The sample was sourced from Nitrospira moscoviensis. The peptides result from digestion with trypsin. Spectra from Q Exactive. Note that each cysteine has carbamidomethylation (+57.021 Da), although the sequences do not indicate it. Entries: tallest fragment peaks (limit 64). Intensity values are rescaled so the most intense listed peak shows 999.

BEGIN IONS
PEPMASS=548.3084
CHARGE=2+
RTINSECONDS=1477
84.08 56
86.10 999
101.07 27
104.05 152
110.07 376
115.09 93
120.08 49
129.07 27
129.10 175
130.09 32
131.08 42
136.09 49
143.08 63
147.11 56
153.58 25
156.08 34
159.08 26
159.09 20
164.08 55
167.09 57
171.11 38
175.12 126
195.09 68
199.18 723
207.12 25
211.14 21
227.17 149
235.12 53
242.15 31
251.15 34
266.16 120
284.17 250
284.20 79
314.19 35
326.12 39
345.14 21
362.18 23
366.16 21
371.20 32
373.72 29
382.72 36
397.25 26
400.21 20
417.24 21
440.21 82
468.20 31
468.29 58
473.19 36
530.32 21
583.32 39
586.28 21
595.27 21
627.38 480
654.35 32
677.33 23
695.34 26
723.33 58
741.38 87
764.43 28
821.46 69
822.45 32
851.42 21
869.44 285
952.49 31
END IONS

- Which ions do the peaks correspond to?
    147.11 y1 +K
  284.17 y2 +H
  397.25 y3 +I
  468.29 y4 +A
  583.32 y5 +D
  654.35 y6 +A
  741.38 y7 +S
  371.20 y7^2
  869.44 y9 +GA
  227.17 b2 +LI
  284.20 b3 +G
  129.10 y1-H2O
  130.09 y1-NH3
  266.16 y2-H2O
  851.42 y9-H2O
  199.18 a2
  101.07 internal-GA-CO
  129.07 internal-GA
  131.08 internal-AS-CO
  159.08 internal-AS
  171.11 internal-IG
  242.15 internal-IGA
  251.15 internal-IH
  345.14 internal-ASAD
  84.08 Imm-K-NH3
  86.10 Imm-L/I
  110.07 Imm-H

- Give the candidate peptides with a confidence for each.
    LIGASADAIHK, confident
Probably co-isolated: AAMGHPLLER (2+), giving b2 143.08, y1 175.12, y3 417.24, b5 468.20, y5 627.38, y6 764.43, y7 821.46